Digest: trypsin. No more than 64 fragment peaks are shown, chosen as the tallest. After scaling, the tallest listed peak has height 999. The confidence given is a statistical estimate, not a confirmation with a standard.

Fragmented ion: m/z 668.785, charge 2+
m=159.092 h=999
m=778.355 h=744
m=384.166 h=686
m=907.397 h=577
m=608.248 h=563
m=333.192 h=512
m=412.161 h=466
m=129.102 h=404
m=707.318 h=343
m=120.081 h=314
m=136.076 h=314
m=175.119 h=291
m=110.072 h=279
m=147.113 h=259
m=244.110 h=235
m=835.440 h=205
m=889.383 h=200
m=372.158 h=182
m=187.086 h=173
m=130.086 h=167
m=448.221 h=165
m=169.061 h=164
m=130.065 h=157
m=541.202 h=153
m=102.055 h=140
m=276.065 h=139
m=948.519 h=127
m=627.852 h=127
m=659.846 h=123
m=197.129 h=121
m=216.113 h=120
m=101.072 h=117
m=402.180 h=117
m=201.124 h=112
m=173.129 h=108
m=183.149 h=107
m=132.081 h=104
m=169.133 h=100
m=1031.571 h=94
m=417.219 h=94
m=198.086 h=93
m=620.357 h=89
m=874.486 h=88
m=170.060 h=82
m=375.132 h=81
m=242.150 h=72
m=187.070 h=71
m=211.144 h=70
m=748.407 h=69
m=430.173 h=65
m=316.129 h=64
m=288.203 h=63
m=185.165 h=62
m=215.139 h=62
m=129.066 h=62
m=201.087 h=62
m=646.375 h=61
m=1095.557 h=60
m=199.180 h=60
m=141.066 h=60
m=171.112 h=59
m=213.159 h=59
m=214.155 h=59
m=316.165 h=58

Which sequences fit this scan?
1. EGGWEAVC[Carbamidomethyl]DWK | confident

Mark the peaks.
147.113 y(1) | 333.192 y(2) | 448.221 y(3) | 608.248 y(4) | 707.318 y(5) | 778.355 y(6) | 907.397 y(7) | 187.070 b(2) | 430.173 b(4) | 129.102 y(1)-H2O | 130.086 y(1)-NH3 | 316.165 y(2)-NH3 | 889.383 y(7)-H2O | 169.061 b(2)-H2O | 412.161 b(4)-H2O | 541.202 b(5)-H2O | 102.055 a(1) | 402.180 a(4) | 171.112 int. AV | 201.087 int. EA | 216.113 int. GW-CO | 244.110 int. GW | 276.065 int. C[Carbamidomethyl]D | 316.129 int. WE | 375.132 int. VC[Carbamidomethyl]D | 159.092 Imm-W

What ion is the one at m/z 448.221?
m/z 448.221 is due to y(3), that is, the last 3 residues (DWK), charge 1+.

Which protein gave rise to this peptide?
ATP-binding cassette sub-family D member 1 (Abcd1, P48410), residues 592 to 602.

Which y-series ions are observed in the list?
y1, y2, y3, y4, y5, y6 and y7.

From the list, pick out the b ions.
b2 and b4.